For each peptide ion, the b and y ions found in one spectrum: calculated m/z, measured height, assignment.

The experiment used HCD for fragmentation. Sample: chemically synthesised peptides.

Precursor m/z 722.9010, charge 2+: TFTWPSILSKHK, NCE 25
147.113	5	y1
249.123	21	b2
284.172	5	y2
350.171	29	b3
455.279	11	y8++
499.299	5	y4
536.250	5	b4
548.319	18	y9++
598.843	26	y10++
612.383	8	y5
649.848	5	b11++
672.377	3	y11++
812.499	5	y7
909.552	100	y8
1095.631	13	y9
1196.679	18	y10

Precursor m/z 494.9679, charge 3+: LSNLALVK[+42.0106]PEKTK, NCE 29
147.113	12	y1
201.123	28	b2
248.160	6	y2
301.679	8	y5++
315.166	30	b3
376.255	7	y3
386.732	14	y6++
428.250	5	b4
436.266	12	y7++
492.808	27	y8++
499.287	13	b5
505.298	2	y4
528.327	52	y9++
584.869	24	y10++
602.351	100	y5
612.372	9	b6
641.890	43	y11++
685.406	85	y12++
711.440	5	b7
772.456	47	y6
871.525	44	y7
984.609	30	y8
1055.646	29	y9
1168.730	2	y10

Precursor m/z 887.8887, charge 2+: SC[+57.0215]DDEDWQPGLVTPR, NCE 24
248.070	5	b2
272.172	13	y2
363.097	4	b3
373.219	29	y3
472.288	10	y4
478.124	4	b4
585.372	3	y5
607.166	6	b5
642.393	4	y6
722.193	9	b6
739.446	100	y7
867.505	22	y8
908.273	9	b7
1036.331	28	b8
1053.584	9	y9
1168.611	8	y10
1303.490	4	b11
1402.558	7	b12
1412.680	3	y12
1527.707	4	y13

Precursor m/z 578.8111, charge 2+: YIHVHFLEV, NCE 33
118.086	25	y1
247.129	12	y2
257.145	6	b4++
277.155	10	b2
325.674	22	b5++
360.213	7	y3
399.208	68	b6++
414.214	64	b3
440.737	9	y7++
455.750	22	b7++
497.279	10	y8++
507.281	2	y4
513.282	39	b4
520.272	18	b8++
644.340	27	y5
650.341	100	b5
743.409	7	y6
797.409	83	b6
880.468	31	y7
910.493	22	b7
993.552	2	y8
1039.536	11	b8

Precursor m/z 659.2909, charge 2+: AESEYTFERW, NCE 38
201.087	79	b2
205.097	7	y1
288.119	16	b3
361.198	34	y2
417.162	3	b4
490.241	22	y3
637.309	52	y4
738.357	94	y5
901.420	100	y6
1030.463	27	y7
1113.485	1	b9
1117.495	80	y8
1246.537	2	y9

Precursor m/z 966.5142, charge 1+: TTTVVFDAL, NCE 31
132.102	6	y1
203.103	24	b2
203.139	24	y2
304.150	36	b3
403.219	100	b4
502.287	36	b5
564.303	12	y5